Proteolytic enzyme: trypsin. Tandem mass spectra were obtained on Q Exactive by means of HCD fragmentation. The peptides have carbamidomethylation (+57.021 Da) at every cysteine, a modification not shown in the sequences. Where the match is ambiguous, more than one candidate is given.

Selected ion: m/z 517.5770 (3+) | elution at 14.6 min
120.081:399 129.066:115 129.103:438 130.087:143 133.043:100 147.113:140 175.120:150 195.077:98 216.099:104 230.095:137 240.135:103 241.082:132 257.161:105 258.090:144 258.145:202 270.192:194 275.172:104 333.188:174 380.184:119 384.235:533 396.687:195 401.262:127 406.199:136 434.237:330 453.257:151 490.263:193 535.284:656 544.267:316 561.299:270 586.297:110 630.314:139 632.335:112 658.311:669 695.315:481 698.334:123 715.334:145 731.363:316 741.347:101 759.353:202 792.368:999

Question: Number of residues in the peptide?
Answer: It has 13 residues.

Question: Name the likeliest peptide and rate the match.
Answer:
* RLNCNTPCTTTGR: 99%

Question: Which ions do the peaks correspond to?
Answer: [(133.043, "immonium C(cam)"), (175.120, "y1"), (216.099, "int. NT"), (230.095, "int. PC-CO"), (258.090, "int. PC"), (270.192, "b2"), (333.188, "y3"), (380.184, "b6²⁺"), (384.235, "b3"), (396.687, "y7²⁺"), (434.237, "y4"), (535.284, "y5"), (544.267, "b4"), (630.314, "a5"), (658.311, "b5"), (695.315, "y6"), (731.363, "a6"), (741.347, "b6-H2O"), (759.353, "b6"), (792.368, "y7")]

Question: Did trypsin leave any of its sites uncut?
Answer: 1 found, after R1.

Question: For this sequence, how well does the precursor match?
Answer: The m/z calculates to 517.5769, so the error is +0.1 ppm.

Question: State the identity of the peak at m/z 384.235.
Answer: The signal at m/z 384.235 corresponds to b3, namely the first 3 residues (RLN), charge 1+.

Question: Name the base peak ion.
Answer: m/z 792.368: y7, the last 7 residues (PCTTTGR), charge 1+.